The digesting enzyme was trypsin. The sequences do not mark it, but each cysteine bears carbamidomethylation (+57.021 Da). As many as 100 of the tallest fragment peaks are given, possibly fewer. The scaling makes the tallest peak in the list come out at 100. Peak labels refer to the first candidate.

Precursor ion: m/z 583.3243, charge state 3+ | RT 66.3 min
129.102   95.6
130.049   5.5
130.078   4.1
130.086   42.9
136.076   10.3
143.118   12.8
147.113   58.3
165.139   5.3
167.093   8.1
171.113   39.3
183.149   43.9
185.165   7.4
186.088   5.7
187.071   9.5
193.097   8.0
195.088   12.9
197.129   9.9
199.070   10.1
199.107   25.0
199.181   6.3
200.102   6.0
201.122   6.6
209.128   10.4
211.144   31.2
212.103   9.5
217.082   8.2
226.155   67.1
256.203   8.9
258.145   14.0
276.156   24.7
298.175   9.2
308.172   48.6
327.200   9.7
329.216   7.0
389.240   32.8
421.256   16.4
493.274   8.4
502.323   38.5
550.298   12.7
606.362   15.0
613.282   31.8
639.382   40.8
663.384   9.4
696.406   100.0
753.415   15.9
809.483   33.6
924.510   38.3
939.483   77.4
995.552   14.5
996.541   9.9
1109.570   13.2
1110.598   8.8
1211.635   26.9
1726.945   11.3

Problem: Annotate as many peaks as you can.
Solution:
129.102: y1-H2O
130.086: y1-NH3
143.118: IG-CO internal
147.113: y1
167.093: GH-CO internal
171.113: IG internal
183.149: PL-CO internal
187.071: AD internal
195.088: GH internal
199.070: SE-H2O internal
199.107: PT internal
201.122: LS internal
209.128: b2-NH3
211.144: PL internal
217.082: SE internal
226.155: b2
258.145: y2-H2O
276.156: y2
298.175: PLS internal
308.172: IGH internal
327.200: b3
389.240: y3
421.256: IGHI internal
493.274: HILE internal
502.323: y4
606.362: b6-H2O
613.282: PLSEAD internal
639.382: y5
696.406: y6
753.415: b7
809.483: y7
924.510: y8
939.483: b9
995.552: y9
1109.570: b11
1211.635: y11

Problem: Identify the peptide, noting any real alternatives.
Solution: KPTPLSEADIGHILEK [99%]